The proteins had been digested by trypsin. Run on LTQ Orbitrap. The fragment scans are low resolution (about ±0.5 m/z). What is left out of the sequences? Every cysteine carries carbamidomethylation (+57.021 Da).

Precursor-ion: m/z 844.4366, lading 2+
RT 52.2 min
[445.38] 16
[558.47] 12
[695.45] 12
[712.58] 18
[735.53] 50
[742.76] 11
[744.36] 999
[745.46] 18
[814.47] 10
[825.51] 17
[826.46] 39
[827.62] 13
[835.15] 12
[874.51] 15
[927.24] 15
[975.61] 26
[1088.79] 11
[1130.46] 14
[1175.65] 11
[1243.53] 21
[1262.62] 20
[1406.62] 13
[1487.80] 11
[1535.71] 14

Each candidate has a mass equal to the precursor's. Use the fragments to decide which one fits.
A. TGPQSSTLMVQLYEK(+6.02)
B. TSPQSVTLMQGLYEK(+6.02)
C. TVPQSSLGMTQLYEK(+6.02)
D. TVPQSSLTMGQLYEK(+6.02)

The answer is D. Matched b and y ion counts: 6 for A, 9 for B, 13 for C and 15 for D.

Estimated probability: 99%
Ion assignments: y13-H2O++ = 735.53; y13++ = 744.36; b8 = 814.47; y8 = 975.61; b12 = 1243.53; y11 = 1262.62